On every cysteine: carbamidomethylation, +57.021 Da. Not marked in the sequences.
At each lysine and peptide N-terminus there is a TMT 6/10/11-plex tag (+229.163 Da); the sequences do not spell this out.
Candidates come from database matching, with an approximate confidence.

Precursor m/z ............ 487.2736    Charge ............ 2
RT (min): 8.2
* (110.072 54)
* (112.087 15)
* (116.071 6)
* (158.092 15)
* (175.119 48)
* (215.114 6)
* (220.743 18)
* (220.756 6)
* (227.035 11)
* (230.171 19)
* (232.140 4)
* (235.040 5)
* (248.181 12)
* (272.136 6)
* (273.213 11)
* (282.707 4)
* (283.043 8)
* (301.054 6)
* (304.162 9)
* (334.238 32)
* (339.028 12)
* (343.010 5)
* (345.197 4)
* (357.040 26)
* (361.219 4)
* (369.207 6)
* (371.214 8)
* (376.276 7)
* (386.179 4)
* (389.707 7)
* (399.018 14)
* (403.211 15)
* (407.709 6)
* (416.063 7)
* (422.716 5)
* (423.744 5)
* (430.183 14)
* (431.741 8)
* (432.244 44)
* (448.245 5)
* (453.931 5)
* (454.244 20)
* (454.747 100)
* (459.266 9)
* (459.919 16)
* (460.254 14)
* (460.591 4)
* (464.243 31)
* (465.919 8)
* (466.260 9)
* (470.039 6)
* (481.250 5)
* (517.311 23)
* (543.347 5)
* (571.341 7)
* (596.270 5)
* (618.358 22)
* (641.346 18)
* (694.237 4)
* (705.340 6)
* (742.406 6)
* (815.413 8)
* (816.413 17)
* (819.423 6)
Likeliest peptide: GGGGLGGGGR, leaning, 65% / another sequence or form, doubtful, 35%
Observed mass: 972.533 Da
Identified fragments:
* 175.119 = y1
* 232.140 = y2
* 571.341 = b5
* 742.406 = b8
* 158.092 = y1-NH3
* 215.114 = y2-NH3
* 272.136 = y3-NH3
* 386.179 = y5-NH3
* 543.347 = a5
* 112.087 = imm(R-NH3)
* 230.171 = whole tag

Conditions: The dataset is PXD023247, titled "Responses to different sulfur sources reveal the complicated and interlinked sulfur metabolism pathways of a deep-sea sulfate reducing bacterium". The sample was taken from Oceanidesulfovibrio marinus. Sample details: run type: fraction series; strain: CS1; material: cells. The enzyme used for digestion was trypsin. MS instrument: Q Exactive Plus | fragmentation: HCD.